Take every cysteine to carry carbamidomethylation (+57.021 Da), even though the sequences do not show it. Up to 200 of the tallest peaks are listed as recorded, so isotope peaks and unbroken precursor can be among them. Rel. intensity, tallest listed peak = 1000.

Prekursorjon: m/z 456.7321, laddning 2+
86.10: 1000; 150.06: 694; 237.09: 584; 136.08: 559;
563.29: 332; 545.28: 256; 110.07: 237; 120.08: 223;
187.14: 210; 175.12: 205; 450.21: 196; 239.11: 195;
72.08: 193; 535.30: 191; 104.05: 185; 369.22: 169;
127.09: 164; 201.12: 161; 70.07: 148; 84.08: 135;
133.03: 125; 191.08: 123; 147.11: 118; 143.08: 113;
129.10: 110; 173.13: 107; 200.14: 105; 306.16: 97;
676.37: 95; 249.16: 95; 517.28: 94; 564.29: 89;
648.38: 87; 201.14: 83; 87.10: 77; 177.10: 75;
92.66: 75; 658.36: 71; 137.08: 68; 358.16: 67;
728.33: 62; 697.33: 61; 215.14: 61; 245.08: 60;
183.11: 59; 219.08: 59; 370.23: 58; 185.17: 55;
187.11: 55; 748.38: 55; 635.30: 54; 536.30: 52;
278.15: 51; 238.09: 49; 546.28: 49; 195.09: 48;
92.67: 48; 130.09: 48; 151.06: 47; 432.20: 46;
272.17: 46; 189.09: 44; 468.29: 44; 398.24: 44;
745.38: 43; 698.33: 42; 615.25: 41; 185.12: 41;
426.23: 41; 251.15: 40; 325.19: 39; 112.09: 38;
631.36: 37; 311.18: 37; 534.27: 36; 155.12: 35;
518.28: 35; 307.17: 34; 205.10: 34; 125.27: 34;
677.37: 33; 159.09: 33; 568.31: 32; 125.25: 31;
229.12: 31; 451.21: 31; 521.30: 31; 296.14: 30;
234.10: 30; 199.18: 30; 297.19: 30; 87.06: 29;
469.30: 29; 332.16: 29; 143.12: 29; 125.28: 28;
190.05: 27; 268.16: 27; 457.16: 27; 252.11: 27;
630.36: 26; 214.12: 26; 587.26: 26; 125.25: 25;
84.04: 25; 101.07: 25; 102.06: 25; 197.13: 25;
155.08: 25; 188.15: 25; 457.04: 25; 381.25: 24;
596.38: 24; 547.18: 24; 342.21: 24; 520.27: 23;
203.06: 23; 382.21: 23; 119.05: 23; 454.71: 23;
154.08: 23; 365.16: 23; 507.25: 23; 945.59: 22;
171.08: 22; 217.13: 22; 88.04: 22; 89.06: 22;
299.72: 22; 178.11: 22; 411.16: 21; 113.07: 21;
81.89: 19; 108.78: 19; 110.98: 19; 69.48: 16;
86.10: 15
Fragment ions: immonium P 70.07, immonium L/I 86.10, immonium L/I M+1 87.10, immonium M 104.05, immonium H 110.07, internal-GP-CO 127.09, y1 150.06, y1 M+1 151.06, internal-GP 155.08, internal-LS-CO 173.13, internal-LS-H2O 183.11, internal-LS 201.12, y2-H2O 219.08, y2 237.09, y2 M+1 238.09, b2 239.11, internal-PGI 268.16, b3 296.14, internal-GPGI 325.19, y3-H2O 332.16, internal-PGIL 381.25, b8++ 382.21, b5-H2O 432.20, b5 450.21, b5 M+1 451.21, y5 520.27, a6 535.30, a6 M+1 536.30, b6-H2O 545.28, b6-H2O M+1 546.28, b6 563.29, b6 M+1 564.29, a7 648.38, b7-H2O 658.36, b7 676.37, b7 M+1 677.37
Peptide: HTGPGILSM
Assignment confidence: 98%
Modified residues: none; Explained intensity: 49%; Neutral mass: 911.450 Da

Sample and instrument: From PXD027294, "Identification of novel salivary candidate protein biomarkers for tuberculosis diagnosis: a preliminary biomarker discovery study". Origin (species): Homo sapiens. The sample: material: saliva. The peptides result from digestion with trypsin. Precursors were fragmented using HCD; instrument: Q Exactive.